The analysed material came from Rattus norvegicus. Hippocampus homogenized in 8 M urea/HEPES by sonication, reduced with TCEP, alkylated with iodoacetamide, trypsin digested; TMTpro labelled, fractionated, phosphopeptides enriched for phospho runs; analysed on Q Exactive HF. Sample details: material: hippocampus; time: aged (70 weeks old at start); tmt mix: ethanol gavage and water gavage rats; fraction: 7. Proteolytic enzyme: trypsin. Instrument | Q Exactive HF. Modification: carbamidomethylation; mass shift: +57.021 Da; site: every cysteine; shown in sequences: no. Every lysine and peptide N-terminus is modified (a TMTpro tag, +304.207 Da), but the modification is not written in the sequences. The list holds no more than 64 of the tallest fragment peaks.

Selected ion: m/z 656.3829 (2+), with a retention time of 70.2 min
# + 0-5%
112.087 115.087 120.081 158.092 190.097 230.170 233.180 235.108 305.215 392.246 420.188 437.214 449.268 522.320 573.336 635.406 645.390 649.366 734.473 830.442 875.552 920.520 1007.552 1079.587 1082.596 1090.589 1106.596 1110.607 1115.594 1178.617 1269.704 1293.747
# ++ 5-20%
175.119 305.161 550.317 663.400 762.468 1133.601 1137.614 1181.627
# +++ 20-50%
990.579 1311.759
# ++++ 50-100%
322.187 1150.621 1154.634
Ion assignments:
* 175.119 = y1
* 322.187 = y2
* 437.214 = y3
* 649.366 = y5
* 920.520 = y8
* 392.246 = b1
* 449.268 = b2
* 550.317 = b3
* 663.400 = b4
* 762.468 = b5
* 875.552 = b6
* 990.579 = b7
* 158.092 = y1-NH3
* 305.161 = y2-NH3
* 420.188 = y3-NH3
* 645.390 = b4-H2O
* 522.320 = a3
* 635.406 = a4
* 734.473 = a5
* 1311.759 = precursor
* 112.087 = imm. R-NH3
* 120.081 = imm. F
* 305.215 = tag ion
Top candidate: SGTLVIDFR (confidence 0.99)
Mods: only the fixed ones
Chemical formula: C53[13C]7H99N13[15N]2O17
Error: -0.5 ppm
Explained intensity: 59%
Protein's organism: Rattus norvegicus
Observed mass: 1310.751 Da